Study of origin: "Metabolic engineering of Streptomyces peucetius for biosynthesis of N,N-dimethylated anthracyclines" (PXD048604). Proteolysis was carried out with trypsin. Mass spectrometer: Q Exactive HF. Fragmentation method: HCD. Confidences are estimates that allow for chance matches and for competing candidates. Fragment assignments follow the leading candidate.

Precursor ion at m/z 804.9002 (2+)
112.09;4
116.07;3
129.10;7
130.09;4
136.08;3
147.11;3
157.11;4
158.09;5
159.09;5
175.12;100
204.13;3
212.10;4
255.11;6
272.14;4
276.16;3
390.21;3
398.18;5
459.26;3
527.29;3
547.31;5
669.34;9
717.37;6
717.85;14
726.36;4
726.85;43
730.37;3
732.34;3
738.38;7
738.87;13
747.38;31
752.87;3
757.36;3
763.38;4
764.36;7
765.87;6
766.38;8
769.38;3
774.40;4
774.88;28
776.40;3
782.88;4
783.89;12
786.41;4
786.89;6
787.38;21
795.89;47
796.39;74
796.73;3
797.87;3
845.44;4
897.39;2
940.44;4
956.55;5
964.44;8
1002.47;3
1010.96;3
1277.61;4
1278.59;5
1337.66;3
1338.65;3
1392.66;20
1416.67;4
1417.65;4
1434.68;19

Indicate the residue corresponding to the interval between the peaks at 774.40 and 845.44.
gap=71.04; residue=alanine (A); residue mass=71.04

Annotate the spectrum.
| m/z | ion |
|---|---|
| 175.12 | y1 +R |
| 774.40 | y6 |
| 845.44 | y7 +A |
| 1337.66 | y11 |
| 669.34 | y11²⁺ |
| 747.38 | y12²⁺ +R |
| 272.14 | b2 +DR |
| 764.36 | b6 |
| 964.44 | b8 +AE |
| 1278.59 | b11 +WAG |
| 1434.68 | b12 +R |
| 717.85 | b12²⁺ |
| 157.11 | y1-H2O |
| 158.09 | y1-NH3 |
| 738.38 | y12-H2O²⁺ |
| 738.87 | y12-NH3²⁺ |
| 255.11 | b2-NH3 |
| 1416.67 | b12-H2O |
| 1417.65 | b12-NH3 |
| 795.89 | parent-H2O²⁺ |
| 796.39 | parent-NH3²⁺ |
| 112.09 | imm R-NH3 |
| 136.08 | imm Y |
| 159.09 | imm W |

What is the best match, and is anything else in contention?
#1 DRVTYEAEWAGRR, 0.99

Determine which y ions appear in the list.
y1, y6, y7, y11 and y12.

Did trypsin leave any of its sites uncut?
Missed cleavage count: 2; located after R2 and R12.

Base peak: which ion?
At m/z 175.12: y1, corresponding to the last residue (R), charge 1+.

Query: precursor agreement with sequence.
Taking 804.8975 as the calculated m/z, the error equals +3.4 ppm.